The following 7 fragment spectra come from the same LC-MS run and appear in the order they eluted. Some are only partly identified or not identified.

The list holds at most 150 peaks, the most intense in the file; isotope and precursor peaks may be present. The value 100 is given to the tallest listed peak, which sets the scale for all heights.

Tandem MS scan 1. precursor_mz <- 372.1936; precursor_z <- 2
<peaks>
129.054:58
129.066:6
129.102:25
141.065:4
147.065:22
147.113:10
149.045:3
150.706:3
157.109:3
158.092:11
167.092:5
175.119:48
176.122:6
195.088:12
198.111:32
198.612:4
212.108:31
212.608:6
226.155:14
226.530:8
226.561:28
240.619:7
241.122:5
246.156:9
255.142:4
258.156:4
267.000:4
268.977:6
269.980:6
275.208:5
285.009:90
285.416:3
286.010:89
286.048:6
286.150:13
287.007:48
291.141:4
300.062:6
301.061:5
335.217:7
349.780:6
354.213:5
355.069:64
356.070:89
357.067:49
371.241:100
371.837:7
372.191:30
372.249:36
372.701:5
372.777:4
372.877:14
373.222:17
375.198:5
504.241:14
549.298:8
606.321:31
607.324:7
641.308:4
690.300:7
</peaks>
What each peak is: {"175.119": "y1", "549.298": "y5", "606.321": "y6", "195.088": "b2", "157.109": "y1-H2O", "158.092": "y1-NH3", "167.092": "a2", "372.191": "precursor^2", "176.122": "y1+i", "607.324": "y6+i"}
Match: HGSTVSR
How sure: speculative

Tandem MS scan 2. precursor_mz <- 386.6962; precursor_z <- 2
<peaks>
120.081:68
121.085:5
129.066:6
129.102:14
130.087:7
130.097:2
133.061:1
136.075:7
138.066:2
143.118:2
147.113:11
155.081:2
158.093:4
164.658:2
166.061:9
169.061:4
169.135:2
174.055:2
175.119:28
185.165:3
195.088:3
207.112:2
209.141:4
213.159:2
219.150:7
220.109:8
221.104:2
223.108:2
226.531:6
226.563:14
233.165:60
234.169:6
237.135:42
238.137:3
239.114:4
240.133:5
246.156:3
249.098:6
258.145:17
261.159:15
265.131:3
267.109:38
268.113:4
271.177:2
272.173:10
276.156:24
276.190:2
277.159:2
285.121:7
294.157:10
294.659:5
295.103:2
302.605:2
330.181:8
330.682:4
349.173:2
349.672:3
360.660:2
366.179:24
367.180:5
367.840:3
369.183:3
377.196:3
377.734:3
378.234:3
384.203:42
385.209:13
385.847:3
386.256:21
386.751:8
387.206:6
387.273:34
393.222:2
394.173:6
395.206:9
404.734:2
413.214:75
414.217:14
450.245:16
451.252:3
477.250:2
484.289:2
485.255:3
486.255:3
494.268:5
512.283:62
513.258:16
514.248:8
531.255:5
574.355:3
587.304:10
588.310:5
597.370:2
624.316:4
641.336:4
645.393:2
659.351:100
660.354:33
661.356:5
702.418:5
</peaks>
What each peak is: none
Match: unknown

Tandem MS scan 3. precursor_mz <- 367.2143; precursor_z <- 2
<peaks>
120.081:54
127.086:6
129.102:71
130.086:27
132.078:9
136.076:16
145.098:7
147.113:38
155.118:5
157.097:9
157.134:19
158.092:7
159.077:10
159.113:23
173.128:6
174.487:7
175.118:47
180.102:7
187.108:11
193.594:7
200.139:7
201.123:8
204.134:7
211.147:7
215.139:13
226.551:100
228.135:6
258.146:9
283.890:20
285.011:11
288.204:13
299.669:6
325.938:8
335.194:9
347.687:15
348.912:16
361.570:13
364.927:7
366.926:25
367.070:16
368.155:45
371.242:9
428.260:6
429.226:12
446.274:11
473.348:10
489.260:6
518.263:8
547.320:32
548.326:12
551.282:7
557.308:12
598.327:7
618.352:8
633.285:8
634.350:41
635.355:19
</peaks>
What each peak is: none
Match: unknown

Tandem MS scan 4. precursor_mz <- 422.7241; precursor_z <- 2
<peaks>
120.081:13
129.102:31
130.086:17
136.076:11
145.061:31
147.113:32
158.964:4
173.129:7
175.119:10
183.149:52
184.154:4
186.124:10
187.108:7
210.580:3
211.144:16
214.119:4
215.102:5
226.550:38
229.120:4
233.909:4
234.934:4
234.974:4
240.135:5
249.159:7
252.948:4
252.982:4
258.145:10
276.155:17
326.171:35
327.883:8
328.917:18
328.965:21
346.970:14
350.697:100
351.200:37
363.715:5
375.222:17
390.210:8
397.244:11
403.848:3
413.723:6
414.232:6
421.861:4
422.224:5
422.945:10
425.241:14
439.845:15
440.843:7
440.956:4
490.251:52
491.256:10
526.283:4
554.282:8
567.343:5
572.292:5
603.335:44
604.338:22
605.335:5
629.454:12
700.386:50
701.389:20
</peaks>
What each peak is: {"147.113": "y1", "276.155": "y2", "375.222": "y3", "490.251": "y4", "603.335": "y5", "700.386": "y6", "350.697": "y6^2", "145.061": "b2", "129.102": "y1-H2O", "130.086": "y1-NH3", "258.145": "y2-H2O", "214.119": "a3", "413.723": "precursor-H2O^2", "183.149": "PI-CO internal", "187.108": "DV-CO internal", "211.144": "PI internal", "215.102": "DV internal", "229.120": "ID internal", "326.171": "PID internal", "425.241": "PIDV internal", "554.282": "PIDVE internal", "184.154": "PI-CO internal+i", "351.200": "y6^2+i", "491.256": "y4+i", "604.338": "y5+i", "701.389": "y6+i"}
Match: GSPIDVEK
How sure: firm
Chemical formula: C36H61N9O14 | Calculated mass: 843.4338 Da | Intensity explained: 68% | Bond coverage: 6 of 7

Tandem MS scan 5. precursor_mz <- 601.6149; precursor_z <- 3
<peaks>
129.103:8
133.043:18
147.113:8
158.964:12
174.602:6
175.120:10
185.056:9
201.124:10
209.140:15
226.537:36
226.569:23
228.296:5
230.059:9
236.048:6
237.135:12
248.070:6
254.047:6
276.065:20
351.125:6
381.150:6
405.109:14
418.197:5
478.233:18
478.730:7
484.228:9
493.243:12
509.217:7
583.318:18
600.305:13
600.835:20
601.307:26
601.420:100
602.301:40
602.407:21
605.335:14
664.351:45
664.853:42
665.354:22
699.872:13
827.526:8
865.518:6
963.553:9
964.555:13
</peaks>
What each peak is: {"147.113": "y1", "827.526": "y6", "664.351": "y11^2", "699.872": "y12^2", "276.065": "b2", "405.109": "b3", "129.103": "y1-H2O", "133.043": "a1", "248.070": "a2", "664.853": "y11^2+i", "665.354": "y11^2+2i"}
Match: C(+57.02)DEAPGC(+57.02)GEWKRPLK
How sure: good
Chemical formula: C76H119N23O24S2 | Calculated mass: 1801.8240 Da | Intensity explained: 29% | Bond coverage: 5 of 14

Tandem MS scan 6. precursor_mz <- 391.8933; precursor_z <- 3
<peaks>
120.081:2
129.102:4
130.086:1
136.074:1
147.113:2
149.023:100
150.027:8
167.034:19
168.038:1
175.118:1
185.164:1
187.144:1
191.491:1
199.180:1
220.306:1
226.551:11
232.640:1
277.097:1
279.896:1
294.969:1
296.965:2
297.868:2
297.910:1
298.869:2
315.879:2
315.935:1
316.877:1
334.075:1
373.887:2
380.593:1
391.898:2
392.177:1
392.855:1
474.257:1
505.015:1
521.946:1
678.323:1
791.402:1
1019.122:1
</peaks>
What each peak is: {"147.113": "y1", "678.323": "y6", "791.402": "y7", "474.257": "y9^2", "129.102": "y1-H2O", "130.086": "y1-NH3", "199.180": "a2"}
Match: ILGVIKEC(+57.02)GGK
How sure: good
Chemical formula: C51H92N14O15S | Calculated mass: 1172.6587 Da | Intensity explained: 6% | Bond coverage: 4 of 10

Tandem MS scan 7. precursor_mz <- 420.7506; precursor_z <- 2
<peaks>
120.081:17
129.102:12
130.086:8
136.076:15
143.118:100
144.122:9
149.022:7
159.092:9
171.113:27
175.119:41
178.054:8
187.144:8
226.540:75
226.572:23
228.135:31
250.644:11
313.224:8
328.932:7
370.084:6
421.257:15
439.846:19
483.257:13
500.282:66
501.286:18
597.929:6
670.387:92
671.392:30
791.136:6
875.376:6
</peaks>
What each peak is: {"175.119": "y1", "500.282": "y4", "250.644": "y4^2", "670.387": "y6", "171.113": "b2", "228.135": "b3", "483.257": "y4-NH3", "143.118": "a2", "144.122": "a2+i", "501.286": "y4+i", "671.392": "y6+i"}
Match: AVGLPLDR
How sure: tentative

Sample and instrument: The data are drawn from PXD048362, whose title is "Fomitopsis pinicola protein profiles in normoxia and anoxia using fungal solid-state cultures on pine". The sample analysed here came from Fomitopsis pinicola. Digested with trypsin. For these measurements the instrument was Orbitrap Exploris 480.